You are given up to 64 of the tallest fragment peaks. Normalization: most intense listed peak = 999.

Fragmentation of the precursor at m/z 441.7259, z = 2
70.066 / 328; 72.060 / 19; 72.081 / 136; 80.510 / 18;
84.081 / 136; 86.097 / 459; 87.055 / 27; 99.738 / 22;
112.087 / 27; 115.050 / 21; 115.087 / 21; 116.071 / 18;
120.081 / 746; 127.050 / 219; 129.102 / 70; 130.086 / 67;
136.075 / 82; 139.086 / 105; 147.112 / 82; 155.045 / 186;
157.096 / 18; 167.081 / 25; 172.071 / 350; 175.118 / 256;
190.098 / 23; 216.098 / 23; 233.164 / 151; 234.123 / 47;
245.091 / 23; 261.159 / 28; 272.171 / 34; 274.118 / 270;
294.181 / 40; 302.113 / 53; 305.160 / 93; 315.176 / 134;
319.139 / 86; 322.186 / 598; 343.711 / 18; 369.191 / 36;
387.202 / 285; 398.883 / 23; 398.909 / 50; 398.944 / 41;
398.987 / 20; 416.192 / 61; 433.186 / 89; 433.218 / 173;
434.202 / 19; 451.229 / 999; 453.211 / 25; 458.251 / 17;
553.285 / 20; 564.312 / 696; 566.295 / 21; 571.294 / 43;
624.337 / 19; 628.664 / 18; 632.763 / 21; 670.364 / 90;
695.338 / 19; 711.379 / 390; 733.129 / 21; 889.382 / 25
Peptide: GNFIEFR 99%
Modified residues: none
Theoretical neutral mass: 881.4396 Da
Explained intensity: 64%
Protein: Phosphomannomutase (G4VLR0)
Species: Schistosoma mansoni
Neutral mass: 881.437 Da
Residues the ladder does not order: G1-N2
Interpreted peaks: 86.097 is immonium L/I, 87.055 is immonium N, 112.087 is immonium R-NH3, 120.081 is immonium F, 155.045 is b2-NH3+, 172.071 is b2+, 175.118 is y1+, 233.164 is internal-FI-CO, 261.159 is internal-FI, 302.113 is b3-NH3+, 305.160 is y2-NH3+, 319.139 is b3+, 322.186 is y2+, 433.218 is y3-H2O+, 434.202 is y3-NH3+, 451.229 is y3+, 564.312 is y4+, 711.379 is y5+

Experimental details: The sample is from Schistosoma mansoni. Sample conditions: material: esophageal fragment of adult worm; time: adult, 45 days after mouse infection. Protein cleavage by trypsin. The spectra were recorded on Q Exactive HF.